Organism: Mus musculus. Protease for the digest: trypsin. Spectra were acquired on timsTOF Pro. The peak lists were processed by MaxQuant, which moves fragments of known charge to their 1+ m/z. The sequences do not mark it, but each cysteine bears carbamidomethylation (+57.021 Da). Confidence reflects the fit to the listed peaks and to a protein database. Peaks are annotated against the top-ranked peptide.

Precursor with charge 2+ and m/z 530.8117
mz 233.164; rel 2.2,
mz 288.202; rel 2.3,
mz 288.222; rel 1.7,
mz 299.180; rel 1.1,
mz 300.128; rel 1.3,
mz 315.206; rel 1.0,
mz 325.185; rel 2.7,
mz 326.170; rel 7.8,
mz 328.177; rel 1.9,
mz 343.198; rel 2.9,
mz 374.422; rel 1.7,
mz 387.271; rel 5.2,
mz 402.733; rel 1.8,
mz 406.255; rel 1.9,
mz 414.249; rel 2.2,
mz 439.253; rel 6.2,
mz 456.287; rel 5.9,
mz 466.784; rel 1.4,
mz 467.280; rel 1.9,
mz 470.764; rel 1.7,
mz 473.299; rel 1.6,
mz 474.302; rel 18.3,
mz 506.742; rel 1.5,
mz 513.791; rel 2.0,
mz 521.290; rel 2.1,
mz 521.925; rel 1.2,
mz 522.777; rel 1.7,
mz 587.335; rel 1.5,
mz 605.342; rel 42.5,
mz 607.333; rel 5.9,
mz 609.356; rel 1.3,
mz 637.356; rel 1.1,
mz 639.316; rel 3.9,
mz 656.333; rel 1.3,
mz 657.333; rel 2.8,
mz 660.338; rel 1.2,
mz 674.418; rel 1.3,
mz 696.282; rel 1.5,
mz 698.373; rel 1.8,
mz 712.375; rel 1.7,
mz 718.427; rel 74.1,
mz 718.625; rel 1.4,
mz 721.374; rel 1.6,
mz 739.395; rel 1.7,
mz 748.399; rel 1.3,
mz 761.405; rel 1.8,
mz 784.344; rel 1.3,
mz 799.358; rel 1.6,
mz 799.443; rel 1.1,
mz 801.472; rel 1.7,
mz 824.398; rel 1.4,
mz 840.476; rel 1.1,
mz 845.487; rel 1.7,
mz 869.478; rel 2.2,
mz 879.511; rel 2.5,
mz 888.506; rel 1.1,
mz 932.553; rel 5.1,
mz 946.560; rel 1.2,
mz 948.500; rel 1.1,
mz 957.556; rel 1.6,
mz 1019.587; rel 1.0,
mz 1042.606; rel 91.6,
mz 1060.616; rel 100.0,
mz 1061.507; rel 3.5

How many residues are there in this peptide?
8 residues in total.

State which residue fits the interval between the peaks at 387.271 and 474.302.
Observed 87.031, residue mass 87.032, matched to serine (S).

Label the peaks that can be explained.
288.20 -> y2 +IR, 387.27 -> y3 +V, 474.30 -> y4 +S, 605.34 -> y5 +M, 718.43 -> y6 +I, 932.55 -> y7 +K[hydroxyisobutyryl], 466.78 -> y7++, 343.20 -> b2 +QK[hydroxyisobutyryl], 456.29 -> b3 +I, 587.34 -> y5-H2O, 325.19 -> b2-H2O, 326.17 -> b2-NH3, 439.25 -> b3-NH3, 656.33 -> b5-H2O, 657.33 -> b5-NH3, 869.48 -> b7-NH3, 315.21 -> a2, 1060.62 -> precursor

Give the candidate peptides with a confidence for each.
QK[hydroxyisobutyryl]IMSVIR (high)

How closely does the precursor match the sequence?
Since the calculated m/z is 530.8128, the error works out to -2.1 ppm.